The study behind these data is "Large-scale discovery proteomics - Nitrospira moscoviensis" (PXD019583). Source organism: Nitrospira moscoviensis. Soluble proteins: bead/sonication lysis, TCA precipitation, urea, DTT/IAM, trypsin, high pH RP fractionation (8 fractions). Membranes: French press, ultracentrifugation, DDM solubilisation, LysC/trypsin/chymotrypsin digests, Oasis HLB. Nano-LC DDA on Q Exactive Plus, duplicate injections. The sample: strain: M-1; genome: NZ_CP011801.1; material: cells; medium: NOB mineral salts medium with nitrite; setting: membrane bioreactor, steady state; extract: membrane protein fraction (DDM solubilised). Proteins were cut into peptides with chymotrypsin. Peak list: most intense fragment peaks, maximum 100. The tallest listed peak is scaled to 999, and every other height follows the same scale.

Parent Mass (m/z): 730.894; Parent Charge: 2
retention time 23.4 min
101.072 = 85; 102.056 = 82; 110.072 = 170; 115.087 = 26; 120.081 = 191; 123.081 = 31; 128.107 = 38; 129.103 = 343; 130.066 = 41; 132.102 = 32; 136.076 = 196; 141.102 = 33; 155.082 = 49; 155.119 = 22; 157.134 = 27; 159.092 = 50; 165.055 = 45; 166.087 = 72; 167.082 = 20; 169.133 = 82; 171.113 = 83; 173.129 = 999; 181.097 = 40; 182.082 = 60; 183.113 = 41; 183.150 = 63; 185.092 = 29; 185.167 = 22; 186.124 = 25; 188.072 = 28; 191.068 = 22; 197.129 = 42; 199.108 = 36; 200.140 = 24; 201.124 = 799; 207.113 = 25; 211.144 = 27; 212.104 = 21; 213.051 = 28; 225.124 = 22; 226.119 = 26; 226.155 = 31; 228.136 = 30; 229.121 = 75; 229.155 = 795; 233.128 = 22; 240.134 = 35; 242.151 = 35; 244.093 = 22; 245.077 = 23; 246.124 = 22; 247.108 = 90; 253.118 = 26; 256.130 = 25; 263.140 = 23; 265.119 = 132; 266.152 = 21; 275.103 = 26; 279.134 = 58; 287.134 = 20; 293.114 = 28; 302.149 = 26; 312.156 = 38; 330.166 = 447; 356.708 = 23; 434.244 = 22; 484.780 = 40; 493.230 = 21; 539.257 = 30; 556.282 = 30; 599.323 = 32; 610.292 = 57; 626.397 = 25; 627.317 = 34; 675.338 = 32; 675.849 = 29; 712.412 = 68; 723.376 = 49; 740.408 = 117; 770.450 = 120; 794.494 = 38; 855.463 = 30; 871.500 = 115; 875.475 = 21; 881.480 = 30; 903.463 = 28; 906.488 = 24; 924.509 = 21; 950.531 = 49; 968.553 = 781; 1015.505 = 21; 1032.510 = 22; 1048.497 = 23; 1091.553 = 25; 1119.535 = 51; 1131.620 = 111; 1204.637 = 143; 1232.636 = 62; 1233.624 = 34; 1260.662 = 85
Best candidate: TVEYPTGSGRAIPL 99%
Modified residues: none
Elemental formula: C65H105N17O21
Calculated monoisotopic mass: 1459.7671 Da
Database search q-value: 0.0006
Organism: Nitrospira moscoviensis
Neutral mass: 1459.773 Da
Stretches of unproven order: T1-V2, G7-S8, G9-R10
Peak identities:
173.129 a2
201.124 b2
229.155 y2
968.553 y10
330.166 b3
136.076 immonium Y
1204.637 a12
265.119 internal EY-28
770.450 y8
871.500 y9
1131.620 y11
1260.662 y12
171.113 internal PT-28
102.056 immonium E
1232.636 b12
1119.535 b11
183.113 b2-18
484.780 y10^2
181.097 internal PT-18
312.156 b3-18
199.108 internal PT
132.102 y1
556.282 internal PTGSGR
293.114 internal EY
211.144 y2-18
275.103 internal EY-18
626.397 y6
1091.553 a11
256.130 internal PTG
1048.497 b10
493.230 b4